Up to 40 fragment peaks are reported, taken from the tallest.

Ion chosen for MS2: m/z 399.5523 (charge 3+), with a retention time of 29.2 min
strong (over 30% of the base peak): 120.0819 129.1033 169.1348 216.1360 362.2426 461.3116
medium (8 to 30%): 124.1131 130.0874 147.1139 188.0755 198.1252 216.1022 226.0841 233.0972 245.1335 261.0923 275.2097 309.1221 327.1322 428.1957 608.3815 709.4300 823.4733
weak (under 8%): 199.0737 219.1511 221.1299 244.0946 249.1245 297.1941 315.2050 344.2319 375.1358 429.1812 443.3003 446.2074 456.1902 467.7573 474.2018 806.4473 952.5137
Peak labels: y1 147.11, y2 275.21, y3 362.24, y4 461.31, y5 608.38, y6 709.43, y7 823.47, y8 952.51, b2 245.13, y1-H2O 129.10, y1-NH3 130.09, y3-H2O 344.23, y4-H2O 443.30, y7-NH3 806.45, y8-H2O 2+ 467.76, internal SK-H2O 198.13, internal SK 216.14, internal TF-CO 221.13, internal EN-H2O 226.08, internal ME-CO 233.10, internal EN 244.09, internal TF 249.12, internal ME 261.09, internal VSK-H2O 297.19, internal VSK 315.21, internal MEN 375.14, Imm-F 120.08
Possible identities:
  LMENTFVSKK (confidence 99%)
Monoisotopic mass: 1195.6271 Da
Precursor error: +6.7 ppm
Cleavages seen: 8 of 9
Source protein: DNA replication ATP-dependent helicase/nuclease DNA2 (DNA2, P51530)
Residues whose order the peaks leave open: L1-M2

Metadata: The analysed material came from Homo sapiens. Proteins were cut into peptides with trypsin. Fragmentation method: HCD.